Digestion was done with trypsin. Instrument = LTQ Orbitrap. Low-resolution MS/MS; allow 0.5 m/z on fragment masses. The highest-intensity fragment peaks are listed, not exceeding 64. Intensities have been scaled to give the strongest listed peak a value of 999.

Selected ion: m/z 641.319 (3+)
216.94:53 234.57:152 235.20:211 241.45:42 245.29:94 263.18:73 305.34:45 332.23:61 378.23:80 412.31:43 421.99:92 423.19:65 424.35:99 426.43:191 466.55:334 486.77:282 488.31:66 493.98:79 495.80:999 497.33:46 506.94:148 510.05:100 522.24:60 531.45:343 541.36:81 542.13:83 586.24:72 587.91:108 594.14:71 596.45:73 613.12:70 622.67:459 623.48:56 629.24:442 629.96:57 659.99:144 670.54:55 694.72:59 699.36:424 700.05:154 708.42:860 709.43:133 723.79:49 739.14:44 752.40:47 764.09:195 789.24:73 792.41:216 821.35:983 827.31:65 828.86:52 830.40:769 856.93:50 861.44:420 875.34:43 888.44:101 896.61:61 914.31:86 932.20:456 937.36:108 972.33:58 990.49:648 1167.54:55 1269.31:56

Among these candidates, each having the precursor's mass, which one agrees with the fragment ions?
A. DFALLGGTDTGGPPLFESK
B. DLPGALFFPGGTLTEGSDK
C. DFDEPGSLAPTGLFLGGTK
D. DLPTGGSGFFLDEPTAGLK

C
Matches (b and y ions) = 6 for A, 2 for B, 15 for C and 4 for D.

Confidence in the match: 99%
Peaks accounted for: 495.80 (y10^2+), 708.42 (y15^2+), 830.40 (y17^2+), 990.49 (y10), 932.20 (b9), 699.36 (y15-H2O^2+), 861.44 (b8), 531.45 (y11^2+), 466.55 (b9^2+), 486.77 (y10-H2O^2+), 792.41 (y8), 235.20 (a2), 764.09 (y16-H2O^2+), 659.99 (y14^2+), 587.91 (y12^2+), 888.44 (b18^2+), 914.31 (b9-H2O), 378.23 (b3), 263.18 (b2), 586.24 (b5-H2O), 594.14 (b12^2+), 828.86 (b17-H2O^2+)